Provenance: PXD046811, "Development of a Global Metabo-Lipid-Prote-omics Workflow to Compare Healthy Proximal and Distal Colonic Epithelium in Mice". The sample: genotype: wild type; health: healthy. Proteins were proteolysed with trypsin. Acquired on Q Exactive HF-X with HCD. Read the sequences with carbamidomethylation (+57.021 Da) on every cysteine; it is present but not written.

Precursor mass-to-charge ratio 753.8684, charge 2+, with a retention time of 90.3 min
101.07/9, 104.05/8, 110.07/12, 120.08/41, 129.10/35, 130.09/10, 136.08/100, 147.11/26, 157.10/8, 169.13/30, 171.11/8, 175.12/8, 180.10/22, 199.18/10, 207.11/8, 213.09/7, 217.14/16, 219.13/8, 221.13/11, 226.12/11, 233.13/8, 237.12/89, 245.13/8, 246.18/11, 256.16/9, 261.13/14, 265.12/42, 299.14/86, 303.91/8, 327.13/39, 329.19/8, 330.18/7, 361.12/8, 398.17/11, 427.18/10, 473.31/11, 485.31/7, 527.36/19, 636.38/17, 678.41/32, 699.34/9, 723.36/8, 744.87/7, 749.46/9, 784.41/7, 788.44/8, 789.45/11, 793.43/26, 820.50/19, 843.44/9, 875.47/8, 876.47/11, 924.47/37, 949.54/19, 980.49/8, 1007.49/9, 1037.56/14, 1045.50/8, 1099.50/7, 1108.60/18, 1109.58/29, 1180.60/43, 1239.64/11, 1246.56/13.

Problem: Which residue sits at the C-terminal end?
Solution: K, that is, lysine.

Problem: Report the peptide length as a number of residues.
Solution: The peptide is 12 residues long.

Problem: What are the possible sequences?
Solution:
1. YYACEALYNIVK | 0.99

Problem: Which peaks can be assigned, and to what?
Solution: y1-H2O (129.10); y1-NH3 (130.09); Imm-Y (136.08); y1 (147.11); y2 (246.18); a2 (299.14); b2 (327.13); ACE internal (361.12); b3 (398.17); y4 (473.31); y5 (636.38); y6 (749.46); y7 (820.50); y8 (949.54); y9 (1109.58); y10 (1180.60)

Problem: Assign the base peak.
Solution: At m/z 136.08 the ion is Imm-Y, which denotes the immonium ion of tyrosine.